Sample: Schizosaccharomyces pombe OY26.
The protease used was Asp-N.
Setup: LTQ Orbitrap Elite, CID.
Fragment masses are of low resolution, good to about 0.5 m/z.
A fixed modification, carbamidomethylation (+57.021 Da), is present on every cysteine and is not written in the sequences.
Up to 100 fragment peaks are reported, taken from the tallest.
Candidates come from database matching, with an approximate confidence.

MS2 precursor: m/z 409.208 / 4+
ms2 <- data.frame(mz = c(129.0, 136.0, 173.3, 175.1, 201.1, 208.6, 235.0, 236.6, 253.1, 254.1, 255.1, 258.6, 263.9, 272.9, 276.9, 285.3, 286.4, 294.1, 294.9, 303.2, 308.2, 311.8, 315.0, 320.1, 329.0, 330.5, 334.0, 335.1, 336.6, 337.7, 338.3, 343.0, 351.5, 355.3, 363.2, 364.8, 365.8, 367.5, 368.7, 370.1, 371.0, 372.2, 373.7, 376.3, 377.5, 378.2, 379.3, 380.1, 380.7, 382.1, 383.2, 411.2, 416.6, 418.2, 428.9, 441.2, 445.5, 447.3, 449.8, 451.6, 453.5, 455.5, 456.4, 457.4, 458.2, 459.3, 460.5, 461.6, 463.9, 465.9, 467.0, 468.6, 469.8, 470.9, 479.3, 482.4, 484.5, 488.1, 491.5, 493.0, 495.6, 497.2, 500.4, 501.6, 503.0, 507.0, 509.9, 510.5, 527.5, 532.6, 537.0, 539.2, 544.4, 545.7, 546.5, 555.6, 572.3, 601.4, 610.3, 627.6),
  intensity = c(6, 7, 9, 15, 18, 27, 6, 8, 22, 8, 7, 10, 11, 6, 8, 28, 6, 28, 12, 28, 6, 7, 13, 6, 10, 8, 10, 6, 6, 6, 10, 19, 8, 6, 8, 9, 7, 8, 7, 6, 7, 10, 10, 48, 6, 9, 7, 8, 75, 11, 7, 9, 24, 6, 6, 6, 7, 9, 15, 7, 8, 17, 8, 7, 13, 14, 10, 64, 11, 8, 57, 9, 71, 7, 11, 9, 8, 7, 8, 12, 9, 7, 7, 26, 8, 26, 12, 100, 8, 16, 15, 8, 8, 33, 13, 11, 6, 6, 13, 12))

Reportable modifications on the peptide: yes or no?
None.

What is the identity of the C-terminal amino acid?
R, arginine.

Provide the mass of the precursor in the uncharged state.
1632.803 Da, i.e. (m/z − 1.00728) × 4.

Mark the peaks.
mz,ion
175.1,y_1 +R
303.2,y_2 +K
467.0,y_7²⁺
510.5,y_8²⁺ +S
627.6,y_10²⁺ +YA
461.6,y_11³⁺ +K
253.1,b_2 +DH
544.4,b_4 +KY
545.7,y_9²⁺ or b_9²⁺
136.0,Imm-Y

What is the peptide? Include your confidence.
DHKYASLCNELKR [0.99]

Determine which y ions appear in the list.
y1, y2, y7, y8, y10 and y11.

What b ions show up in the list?
b2 and b4.

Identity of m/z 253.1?
Ion: b_2. m/z: 253.1. Corresponds to the first 2 residues (DH), charge 1+.